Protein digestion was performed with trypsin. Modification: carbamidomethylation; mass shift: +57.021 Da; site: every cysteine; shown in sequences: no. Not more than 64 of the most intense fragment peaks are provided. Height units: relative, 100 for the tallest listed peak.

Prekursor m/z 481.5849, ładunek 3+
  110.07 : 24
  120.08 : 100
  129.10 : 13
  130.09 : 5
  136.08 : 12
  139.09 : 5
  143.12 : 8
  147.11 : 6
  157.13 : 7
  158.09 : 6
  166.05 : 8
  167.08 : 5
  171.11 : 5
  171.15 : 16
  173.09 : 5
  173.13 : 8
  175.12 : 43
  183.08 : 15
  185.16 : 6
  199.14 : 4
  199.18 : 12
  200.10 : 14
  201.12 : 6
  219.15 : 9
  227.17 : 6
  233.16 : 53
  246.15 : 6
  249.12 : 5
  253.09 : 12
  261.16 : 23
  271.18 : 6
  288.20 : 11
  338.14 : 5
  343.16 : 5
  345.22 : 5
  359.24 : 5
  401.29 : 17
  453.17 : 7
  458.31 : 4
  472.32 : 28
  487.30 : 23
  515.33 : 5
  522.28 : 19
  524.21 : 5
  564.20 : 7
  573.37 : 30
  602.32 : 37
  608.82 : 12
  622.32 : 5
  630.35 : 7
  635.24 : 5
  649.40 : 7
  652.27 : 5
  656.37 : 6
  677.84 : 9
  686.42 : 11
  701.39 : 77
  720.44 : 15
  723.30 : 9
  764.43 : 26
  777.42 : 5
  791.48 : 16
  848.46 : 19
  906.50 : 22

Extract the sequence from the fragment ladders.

With m/z 481.5849 and charge 3+, the precursor has a neutral mass of 1441.733 Da.

The y ladder begins at 19.018 (water plus a proton) and is read from the C-terminus:
y1 175.12: +156.10 = R
y2 288.20: +113.08 = L/I
y3 401.29: +113.09 = L/I
y4 472.32: +71.03 = A
y5 573.37: +101.05 = T
y6 720.44: +147.07 = F
y7 791.48: +71.04 = A
y8 906.50: +115.02 = D
Last y ion to whole peptide (MH+): 536.24 = a gap that this step does not resolve

b ladder from the N-terminus, baseline proton = 1.007:
b2 200.10: +199.09 = a gap that fits A + Q (order open)
b ion 652.27: +452.17 = a gap that this step does not resolve
b ion 723.30: +71.03 = A

The complement of y 906.50 lies 337.15 from b 200.10: a gap that this step does not resolve

Reading, N- to C-terminus: <gap 199.09><gap 337.15>DAFTALLR (unresolved stretches are given as masses). I and L are not distinguished.

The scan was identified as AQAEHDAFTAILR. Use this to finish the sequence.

AQ weighs 199.096, for the gap of 199.09.
AEH weighs 337.139, for the gap of 337.15.
Its calculated mass is 1441.731 Da, and the precursor gives 1441.733.

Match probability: 99%
Ions assigned: 120.08: imm F, 175.12: y1, 573.37: y5, 472.32: y4, 110.07: imm H, 906.50: y8, 522.28: y9++, 401.29: y3, 791.48: y7, 720.44: y6, 183.08: b2-NH3, 200.10: b2, 199.18: IL-CO internal, 253.09: HD internal, 288.20: y2, 723.30: b7, 677.84: y12-NH3++, 453.17: AEHD internal, 271.18: y2-NH3, 158.09: y1-NH3, 227.17: IL internal, 622.32: y11++, 652.27: b6, 338.14: AEH internal, 635.24: b6-NH3, 249.12: FT internal, 173.09: TA internal